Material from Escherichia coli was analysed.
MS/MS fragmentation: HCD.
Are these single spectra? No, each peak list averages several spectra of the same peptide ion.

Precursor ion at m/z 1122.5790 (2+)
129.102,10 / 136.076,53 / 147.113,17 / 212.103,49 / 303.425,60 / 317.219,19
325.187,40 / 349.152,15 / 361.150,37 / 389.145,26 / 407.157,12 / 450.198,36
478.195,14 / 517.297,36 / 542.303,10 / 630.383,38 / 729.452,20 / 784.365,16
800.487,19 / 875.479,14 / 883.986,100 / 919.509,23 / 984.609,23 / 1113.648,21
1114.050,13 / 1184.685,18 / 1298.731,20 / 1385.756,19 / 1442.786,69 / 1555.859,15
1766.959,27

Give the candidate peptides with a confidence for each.
EGGYAPNLGSNAEALAVIAEAVK (prob. 99%)

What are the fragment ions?
129.102 -> y1-H2O+ | 136.076 -> imm Y | 147.113 -> y1+ | 212.103 -> internal PN | 317.219 -> y3+ | 325.187 -> internal PNL | 349.152 -> internal GGYA | 389.145 -> b4-H2O+ | 407.157 -> b4+ | 450.198 -> a5+ | 478.195 -> b5+ | 517.297 -> y5+ | 630.383 -> y6+ | 729.452 -> y7+ | 784.365 -> b8-H2O+ | 800.487 -> y8+ | 875.479 -> y18-NH3++ | 883.986 -> y18++ | 919.509 -> y19++ | 984.609 -> y10+ | 1113.648 -> y11+ | 1184.685 -> y12+ | 1298.731 -> y13+ | 1385.756 -> y14+ | 1442.786 -> y15+ | 1555.859 -> y16+ | 1766.959 -> y18+